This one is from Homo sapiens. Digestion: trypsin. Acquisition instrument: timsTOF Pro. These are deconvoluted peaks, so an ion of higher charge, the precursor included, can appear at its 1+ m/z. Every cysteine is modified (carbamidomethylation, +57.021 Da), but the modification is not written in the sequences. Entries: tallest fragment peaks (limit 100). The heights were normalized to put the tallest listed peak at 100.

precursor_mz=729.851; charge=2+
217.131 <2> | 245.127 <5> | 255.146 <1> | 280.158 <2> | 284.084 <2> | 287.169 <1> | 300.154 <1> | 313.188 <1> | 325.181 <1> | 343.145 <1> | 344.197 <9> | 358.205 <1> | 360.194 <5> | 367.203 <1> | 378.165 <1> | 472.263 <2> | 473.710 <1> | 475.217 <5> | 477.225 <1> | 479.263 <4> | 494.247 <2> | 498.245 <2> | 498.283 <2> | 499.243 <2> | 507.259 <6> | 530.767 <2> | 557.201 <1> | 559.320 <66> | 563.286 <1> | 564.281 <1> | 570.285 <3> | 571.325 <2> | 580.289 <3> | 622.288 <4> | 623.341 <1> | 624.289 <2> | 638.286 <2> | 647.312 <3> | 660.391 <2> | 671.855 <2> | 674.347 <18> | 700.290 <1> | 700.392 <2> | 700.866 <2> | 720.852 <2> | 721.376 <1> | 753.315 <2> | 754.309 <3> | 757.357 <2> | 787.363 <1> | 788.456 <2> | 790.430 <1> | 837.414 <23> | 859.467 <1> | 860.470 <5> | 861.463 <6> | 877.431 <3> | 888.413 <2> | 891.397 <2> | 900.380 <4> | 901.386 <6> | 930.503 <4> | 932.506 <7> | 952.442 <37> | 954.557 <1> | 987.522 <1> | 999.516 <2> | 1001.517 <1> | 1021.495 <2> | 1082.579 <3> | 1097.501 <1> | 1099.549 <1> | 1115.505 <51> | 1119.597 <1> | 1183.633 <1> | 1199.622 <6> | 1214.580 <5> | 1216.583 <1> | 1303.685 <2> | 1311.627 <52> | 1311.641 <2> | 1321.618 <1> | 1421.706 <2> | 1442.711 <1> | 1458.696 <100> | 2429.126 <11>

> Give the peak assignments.
559.320 -> y5, 674.347 -> y6, 837.414 -> y7, 952.442 -> y8, 1115.505 -> y9, 1214.580 -> y10, 1311.627 -> y11, 245.127 -> b2, 344.197 -> b3, 507.259 -> b4, 622.288 -> b5, 900.380 -> b7, 358.205 -> y3-NH3, 1097.501 -> y9-H2O, 647.312 -> y11-H2O^2, 217.131 -> a2, 479.263 -> a4, 720.852 -> prec-H2O^2, 1458.696 -> prec, 360.194 -> internal PVY, 378.165 -> internal VYD, 475.217 -> internal PVYD, 638.286 -> internal PVYDY, 753.315 -> internal PVYDYD

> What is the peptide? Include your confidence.
FPVYDYDPSSLR
Probability correct: 99%

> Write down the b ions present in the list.
b2, b3, b4, b5 and b7.

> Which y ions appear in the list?
y5, y6, y7, y8, y9, y10 and y11.

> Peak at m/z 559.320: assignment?
Peak m/z 559.320 -> y5: the last 5 residues (PSSLR), charge 1+.

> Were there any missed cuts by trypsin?
No, none.